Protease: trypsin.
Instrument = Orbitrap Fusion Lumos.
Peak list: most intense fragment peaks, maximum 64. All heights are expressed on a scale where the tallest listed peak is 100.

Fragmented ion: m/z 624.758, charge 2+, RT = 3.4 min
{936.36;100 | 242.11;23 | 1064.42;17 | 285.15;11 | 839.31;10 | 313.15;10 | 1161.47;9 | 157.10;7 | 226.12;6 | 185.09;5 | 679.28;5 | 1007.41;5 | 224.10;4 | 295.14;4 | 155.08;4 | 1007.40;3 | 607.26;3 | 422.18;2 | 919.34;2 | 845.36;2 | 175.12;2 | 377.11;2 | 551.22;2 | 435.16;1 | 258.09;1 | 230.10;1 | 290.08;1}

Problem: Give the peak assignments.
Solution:
ion	m/z
y1+ +R	175.12
y3+ +C(cam)S	422.18
y4+ +E	551.22
y5+ +Q	679.28
y6+ +C(cam)	839.31
y7+ +P	936.36
y8+ +A	1007.41
y9+ +G	1064.42
y10+ +P	1161.47
b2+ +SP	185.09
b3+ +G	242.11
b4+ +A	313.15
y7-NH3+	919.34
b3-H2O+	224.10
b4-H2O+	295.14
a2+	157.10
a4+	285.15
internal PG	155.08
internal PGA	226.12
internal PC(cam)-CO	230.10
internal PC(cam)	258.09
internal EC(cam)	290.08
internal EC(cam)S	377.11

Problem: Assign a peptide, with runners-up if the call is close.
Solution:
1. SPGAPC(cam)QEC(cam)SR [0.99]

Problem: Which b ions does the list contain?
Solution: b2, b3 and b4.

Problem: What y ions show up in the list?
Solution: y1, y3, y4, y5, y6, y7, y8, y9 and y10.

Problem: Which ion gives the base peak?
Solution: m/z 936.36 is y7+: the last 7 residues (PCQECSR), charge 1+.